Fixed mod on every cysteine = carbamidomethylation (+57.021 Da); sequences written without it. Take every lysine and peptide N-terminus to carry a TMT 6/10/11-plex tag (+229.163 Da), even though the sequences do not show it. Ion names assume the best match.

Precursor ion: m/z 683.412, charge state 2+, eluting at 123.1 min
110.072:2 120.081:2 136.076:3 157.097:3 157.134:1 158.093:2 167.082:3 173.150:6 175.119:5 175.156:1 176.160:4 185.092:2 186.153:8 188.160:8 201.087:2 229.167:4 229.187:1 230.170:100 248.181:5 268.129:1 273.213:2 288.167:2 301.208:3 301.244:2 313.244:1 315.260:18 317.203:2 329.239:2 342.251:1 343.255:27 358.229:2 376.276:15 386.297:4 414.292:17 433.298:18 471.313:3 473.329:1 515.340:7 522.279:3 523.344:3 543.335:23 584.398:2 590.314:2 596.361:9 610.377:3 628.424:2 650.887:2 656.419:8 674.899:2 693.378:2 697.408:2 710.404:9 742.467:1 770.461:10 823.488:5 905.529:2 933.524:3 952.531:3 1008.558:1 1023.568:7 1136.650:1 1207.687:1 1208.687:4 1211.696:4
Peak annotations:
y(1)	376.276
y(2)	433.298
y(3)	596.361
y(4)	710.404
y(5)	823.488
y(6)	952.531
y(7)	1023.568
b(1)	343.255
b(2)	414.292
b(3)	543.335
b(4)	656.419
b(5)	770.461
b(6)	933.524
y(4)-NH3	693.378
a(1)	315.260
a(2)	386.297
a(3)	515.340
a(4)	628.424
a(5)	742.467
a(6)	905.529
precursor-NH3++	674.899
internal AE	201.087
imm. Y	136.076
tag ion	230.170
Best hit: LAELNYGK
Confidence: 99%
Mods: only the fixed ones
Molecular formula: C57[13C]8H106N12[15N]2O17
Bond coverage: 7 of 7
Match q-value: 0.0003
From protein: phosphoglycerate mutase (2,3-diphosphoglycerate-independent) (PGMI1, R1CCM8)
Position in protein: 172-179
Measured neutral mass: 1364.809 Da

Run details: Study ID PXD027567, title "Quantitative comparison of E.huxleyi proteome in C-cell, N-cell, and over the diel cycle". Sample species: Emiliania huxleyi. Cleavage enzyme: trypsin. Acquired on Q Exactive HF with HCD.